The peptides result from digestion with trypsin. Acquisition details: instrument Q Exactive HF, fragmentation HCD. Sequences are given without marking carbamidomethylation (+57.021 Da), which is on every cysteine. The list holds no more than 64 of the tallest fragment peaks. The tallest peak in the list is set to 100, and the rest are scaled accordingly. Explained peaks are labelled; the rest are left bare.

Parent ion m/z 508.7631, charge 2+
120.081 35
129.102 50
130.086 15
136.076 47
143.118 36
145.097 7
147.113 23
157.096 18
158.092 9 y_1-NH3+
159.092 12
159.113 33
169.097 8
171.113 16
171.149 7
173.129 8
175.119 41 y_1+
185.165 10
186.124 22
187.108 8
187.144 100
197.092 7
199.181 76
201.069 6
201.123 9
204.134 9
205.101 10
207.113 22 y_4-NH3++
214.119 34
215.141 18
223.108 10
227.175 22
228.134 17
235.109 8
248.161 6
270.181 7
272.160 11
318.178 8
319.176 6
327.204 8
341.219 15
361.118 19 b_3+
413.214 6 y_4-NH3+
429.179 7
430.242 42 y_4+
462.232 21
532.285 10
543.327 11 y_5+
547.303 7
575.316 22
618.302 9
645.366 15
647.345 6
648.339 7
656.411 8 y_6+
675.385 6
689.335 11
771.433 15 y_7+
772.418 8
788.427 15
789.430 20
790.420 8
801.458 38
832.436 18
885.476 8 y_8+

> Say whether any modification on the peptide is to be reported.
None.

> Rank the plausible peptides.
MNDLIPGTR, 0.99

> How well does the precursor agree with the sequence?
Theory gives m/z 508.7633; the error is then -0.4 ppm.

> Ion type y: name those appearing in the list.
y1, y4, y5, y6, y7 and y8.

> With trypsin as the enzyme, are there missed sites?
None were missed.

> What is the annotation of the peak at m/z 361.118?
It is b_3+ at m/z 361.118: the first 3 residues (MND), charge 1+.